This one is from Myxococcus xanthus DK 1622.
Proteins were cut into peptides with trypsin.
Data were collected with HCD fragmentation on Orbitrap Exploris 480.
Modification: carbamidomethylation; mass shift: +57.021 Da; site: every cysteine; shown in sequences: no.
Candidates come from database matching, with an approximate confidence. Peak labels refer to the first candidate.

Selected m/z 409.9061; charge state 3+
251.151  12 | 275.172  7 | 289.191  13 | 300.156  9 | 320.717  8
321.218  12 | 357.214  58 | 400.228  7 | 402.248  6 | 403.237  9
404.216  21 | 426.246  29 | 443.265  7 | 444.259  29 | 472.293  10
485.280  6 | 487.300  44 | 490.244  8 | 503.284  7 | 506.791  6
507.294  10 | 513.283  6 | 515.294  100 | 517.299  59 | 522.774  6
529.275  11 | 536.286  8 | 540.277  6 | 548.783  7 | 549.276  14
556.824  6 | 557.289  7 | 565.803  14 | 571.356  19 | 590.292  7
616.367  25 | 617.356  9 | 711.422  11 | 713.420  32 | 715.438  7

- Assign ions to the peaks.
  289.191,y3
300.156,int. LDA
357.214,y7 2+
404.216,y4
426.246,b4-H2O
444.259,b4
487.300,a5
515.294,b5
517.299,y5
616.367,y6
711.422,b7
713.420,y7

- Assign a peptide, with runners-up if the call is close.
  RVTSAPVLDAAK
Reliability: 0.99